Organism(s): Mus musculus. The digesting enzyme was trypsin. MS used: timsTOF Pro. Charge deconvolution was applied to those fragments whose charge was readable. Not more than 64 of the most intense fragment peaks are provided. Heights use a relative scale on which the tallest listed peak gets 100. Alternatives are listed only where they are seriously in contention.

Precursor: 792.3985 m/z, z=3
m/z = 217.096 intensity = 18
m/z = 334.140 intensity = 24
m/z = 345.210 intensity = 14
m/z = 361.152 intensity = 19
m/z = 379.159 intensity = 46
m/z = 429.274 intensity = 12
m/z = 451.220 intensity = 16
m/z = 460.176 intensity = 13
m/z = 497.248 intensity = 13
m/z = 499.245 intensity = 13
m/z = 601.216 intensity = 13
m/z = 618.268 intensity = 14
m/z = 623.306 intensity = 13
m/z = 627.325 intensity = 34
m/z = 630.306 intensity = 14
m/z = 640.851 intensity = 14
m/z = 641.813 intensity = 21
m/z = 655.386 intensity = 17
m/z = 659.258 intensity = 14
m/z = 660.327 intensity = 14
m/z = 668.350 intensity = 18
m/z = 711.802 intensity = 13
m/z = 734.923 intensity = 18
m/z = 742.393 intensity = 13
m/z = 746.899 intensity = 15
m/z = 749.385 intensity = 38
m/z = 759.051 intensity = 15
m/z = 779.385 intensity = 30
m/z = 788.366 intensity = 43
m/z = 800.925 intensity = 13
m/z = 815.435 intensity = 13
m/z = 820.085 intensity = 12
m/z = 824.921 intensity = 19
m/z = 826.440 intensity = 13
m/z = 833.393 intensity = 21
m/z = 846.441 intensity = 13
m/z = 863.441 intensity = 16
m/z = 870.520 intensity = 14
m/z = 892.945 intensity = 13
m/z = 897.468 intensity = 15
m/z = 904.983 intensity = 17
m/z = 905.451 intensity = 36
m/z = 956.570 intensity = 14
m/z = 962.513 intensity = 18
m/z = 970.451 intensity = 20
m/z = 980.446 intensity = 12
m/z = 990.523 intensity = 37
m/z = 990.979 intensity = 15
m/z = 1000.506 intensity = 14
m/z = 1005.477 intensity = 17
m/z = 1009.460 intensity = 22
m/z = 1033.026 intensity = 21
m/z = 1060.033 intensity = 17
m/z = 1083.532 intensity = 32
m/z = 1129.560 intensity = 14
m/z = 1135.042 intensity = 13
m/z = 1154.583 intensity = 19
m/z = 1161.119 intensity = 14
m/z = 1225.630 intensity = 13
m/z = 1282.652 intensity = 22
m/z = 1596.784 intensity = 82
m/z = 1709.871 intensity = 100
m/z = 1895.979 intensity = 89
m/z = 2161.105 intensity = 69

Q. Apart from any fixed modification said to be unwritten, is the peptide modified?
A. No, there is none to report.

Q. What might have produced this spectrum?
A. TNYTSVLTNVGAALHGFHDVMK 0.99

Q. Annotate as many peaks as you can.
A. {"833.393": "y7", "970.451": "y8", "1083.532": "y9", "1154.583": "y10", "1225.630": "y11", "1282.652": "y12", "641.813": "y12++", "1596.784": "y15", "1709.871": "y16", "904.983": "y17++", "1895.979": "y18", "379.159": "b3", "779.385": "b7", "846.441": "y16-H2O++", "990.523": "y19-NH3++", "361.152": "b3-H2O", "990.979": "b19-H2O++"}

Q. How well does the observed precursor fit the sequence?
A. The mass error is -0.1 ppm, as the calculated m/z is 792.3986.

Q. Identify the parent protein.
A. Protein phosphatase 1 regulatory subunit 21 (Ppp1r21, Q3TDD9), residues 418 to 439.

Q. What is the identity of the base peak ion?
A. The signal at m/z 1709.871 corresponds to y16, namely the last 16 residues (LTNVGAALHGFHDVMK), charge 1+.

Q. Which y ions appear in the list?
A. y7, y8, y9, y10, y11, y12, y15, y16, y17 and y18.